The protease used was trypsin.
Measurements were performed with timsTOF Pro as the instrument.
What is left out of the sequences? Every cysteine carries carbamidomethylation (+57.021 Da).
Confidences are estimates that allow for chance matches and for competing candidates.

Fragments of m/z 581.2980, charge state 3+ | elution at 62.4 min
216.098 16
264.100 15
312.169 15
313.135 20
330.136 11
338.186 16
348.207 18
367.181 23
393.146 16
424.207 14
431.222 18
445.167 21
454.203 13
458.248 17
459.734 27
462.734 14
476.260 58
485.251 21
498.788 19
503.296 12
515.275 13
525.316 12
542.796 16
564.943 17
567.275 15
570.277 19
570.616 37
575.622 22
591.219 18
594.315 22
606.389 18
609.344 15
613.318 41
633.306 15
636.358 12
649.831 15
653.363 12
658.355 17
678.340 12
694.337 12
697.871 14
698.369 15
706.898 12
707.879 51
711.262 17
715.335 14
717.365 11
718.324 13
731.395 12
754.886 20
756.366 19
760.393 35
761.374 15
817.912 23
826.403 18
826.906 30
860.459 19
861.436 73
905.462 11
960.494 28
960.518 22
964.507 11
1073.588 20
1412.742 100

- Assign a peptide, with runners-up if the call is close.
  TNNPNQLVTFHPFGR
Probability correct: 99%

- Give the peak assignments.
  1412.742 (y12); 861.436 (y7); 476.260 (y4); 613.318 (y5); 760.393 (y6); 960.494 (y8); 575.622 (parent-NH3+++); 485.251 (internal VTFH); 754.886 (y13-H2O++); 1073.588 (y9); 431.222 (y7++); 658.355 (y11++); 458.248 (y4-H2O); 216.098 (b2); 698.369 (y12-NH3++); 649.831 (y11-NH3++); 697.871 (y12-H2O++); 454.203 (internal NPNQ); 653.363 (internal PNQLVT); 330.136 (b3)

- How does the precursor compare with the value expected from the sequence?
  Using the theoretical m/z of 581.2971, one obtains an error of +1.5 ppm.

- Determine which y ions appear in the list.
  y4, y5, y6, y7, y8, y9, y11 and y12.